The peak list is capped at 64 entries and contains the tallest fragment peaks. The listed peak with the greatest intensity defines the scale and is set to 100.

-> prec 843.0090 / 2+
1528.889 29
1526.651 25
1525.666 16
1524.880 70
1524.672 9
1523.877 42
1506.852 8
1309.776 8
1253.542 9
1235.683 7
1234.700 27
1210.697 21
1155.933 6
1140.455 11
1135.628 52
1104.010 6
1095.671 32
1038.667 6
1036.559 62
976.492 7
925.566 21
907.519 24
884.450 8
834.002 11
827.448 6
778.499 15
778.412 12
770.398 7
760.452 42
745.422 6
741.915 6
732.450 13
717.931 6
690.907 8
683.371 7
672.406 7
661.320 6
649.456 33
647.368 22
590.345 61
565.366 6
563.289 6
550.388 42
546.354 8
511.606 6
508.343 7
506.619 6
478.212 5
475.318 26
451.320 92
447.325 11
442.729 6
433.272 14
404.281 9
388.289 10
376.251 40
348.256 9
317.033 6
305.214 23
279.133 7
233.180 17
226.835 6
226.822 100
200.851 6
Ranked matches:
* (tmtpro)-AVN(deam)GLFEVVK(tmtpro) 0.99
Matched intensity: 54%; Cleavages seen: 9 of 9; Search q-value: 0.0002; Stretches of unproven order: none
Fragment ions:
451.320 y1
1036.559 b7
590.345 b3
1135.628 b8
760.452 b5
550.388 y2
376.251 b1
649.456 y3
1095.671 y7
1234.700 b9
475.318 b2
907.519 b6
305.214 tag ion
647.368 b4
925.566 y5
1210.697 y8
778.499 y4
834.002 parent-H2O²⁺
447.325 a2
348.256 a1
1309.776 y9

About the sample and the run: Enzyme: trypsin. Instrument: Orbitrap Fusion Lumos.